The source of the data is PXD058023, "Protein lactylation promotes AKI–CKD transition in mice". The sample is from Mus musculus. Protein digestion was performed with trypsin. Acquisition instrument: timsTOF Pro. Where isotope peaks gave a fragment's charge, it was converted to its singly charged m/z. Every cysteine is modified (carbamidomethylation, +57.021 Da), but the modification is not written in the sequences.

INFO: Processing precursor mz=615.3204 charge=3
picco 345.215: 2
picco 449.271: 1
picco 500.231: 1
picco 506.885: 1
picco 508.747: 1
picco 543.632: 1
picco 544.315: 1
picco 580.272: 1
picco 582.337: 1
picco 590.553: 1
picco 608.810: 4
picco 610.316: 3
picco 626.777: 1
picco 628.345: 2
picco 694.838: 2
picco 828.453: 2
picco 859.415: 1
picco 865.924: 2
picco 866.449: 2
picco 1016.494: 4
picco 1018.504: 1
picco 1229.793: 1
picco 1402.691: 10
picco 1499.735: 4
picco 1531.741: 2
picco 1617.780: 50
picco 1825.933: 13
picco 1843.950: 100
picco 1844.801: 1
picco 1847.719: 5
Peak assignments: 345.215 is y3 +PTK, 1016.494 is y9, 508.747 is y9 2+, 608.810 is y10 2+ +K[Lactyl], 1402.691 is y11 +W, 1617.780 is y13 +SQ, 865.924 is y14 2+ +L, 628.345 is b5, 828.453 is b6 +K[Lactyl], 1499.735 is b12, 500.231 is y9-NH3 2+, 1843.950 is precursor
Proposed peptide: ILSQWK[Lactyl]PEDSKDPTK
Probability correct: 0.40
Measured neutral mass: 1842.939 Da